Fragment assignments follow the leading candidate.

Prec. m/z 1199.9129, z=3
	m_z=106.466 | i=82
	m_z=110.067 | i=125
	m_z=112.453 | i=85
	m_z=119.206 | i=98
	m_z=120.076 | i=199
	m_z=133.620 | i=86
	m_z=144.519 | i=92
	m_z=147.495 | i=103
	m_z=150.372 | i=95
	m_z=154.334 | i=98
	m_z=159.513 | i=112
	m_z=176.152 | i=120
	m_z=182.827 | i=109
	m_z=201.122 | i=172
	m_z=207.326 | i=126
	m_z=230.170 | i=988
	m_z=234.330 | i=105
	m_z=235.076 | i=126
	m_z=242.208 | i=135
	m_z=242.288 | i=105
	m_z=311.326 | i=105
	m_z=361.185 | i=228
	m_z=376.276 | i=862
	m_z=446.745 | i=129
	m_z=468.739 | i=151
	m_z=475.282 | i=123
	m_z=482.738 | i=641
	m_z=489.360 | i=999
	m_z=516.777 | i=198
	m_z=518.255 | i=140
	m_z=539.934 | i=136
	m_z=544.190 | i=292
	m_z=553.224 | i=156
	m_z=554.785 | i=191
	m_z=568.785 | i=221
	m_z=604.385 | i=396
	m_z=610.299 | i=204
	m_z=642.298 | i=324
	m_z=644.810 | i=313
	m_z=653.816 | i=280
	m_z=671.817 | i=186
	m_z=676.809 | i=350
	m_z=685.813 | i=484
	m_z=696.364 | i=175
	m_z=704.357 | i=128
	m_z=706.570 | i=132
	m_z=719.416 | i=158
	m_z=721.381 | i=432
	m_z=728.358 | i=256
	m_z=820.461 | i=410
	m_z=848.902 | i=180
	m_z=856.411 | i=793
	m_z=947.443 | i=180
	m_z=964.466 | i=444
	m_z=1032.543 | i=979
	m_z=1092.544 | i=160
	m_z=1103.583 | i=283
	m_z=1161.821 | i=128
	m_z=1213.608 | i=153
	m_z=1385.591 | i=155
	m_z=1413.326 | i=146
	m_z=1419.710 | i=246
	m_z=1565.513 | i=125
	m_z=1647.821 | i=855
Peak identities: {"y1": 376.276, "y2": 489.360, "y3": 604.385, "y4": 719.416, "y5": 820.461, "y7": 1032.543, "y7(2+)": 516.777, "y8": 1103.583, "b4": 721.381, "b6": 964.466, "b6(2+)": 482.738, "b7(2+)": 518.255, "b8(2+)": 568.785, "b9(2+)": 642.298, "b10(2+)": 685.813, "b13(2+)": 856.411, "b4-NH3": 704.357, "b6-NH3": 947.443, "b10-H2O(2+)": 676.809, "b11-CH4SO": 1419.710, "b13-CH4SO": 1647.821, "int(SI)": 201.122, "int(M[Oxidation]S)": 235.076, "int(PDTDD)": 544.190, "cleaved tag": 230.170}
Best candidate: [TMT6plex]-YRGDQDATM[Oxidation]SILDISMM[Oxidation]TGFAPDTDDLK[TMT6plex]
Probability: 55%
Competing matches: [TMT6plex]-YRGDQDATM[Oxidation]SILDISM[Oxidation]MTGFAPDTDDLK[TMT6plex] 45%
From protein: Complement C3 (C3, P01024)
Taxon: Homo sapiens

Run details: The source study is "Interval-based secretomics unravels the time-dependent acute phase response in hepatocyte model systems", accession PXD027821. The sample was obtained from Homo sapiens. Conditions of this sample: material: secretome (cell culture supernatant). The enzyme used for digestion was trypsin. MS instrument: Q Exactive.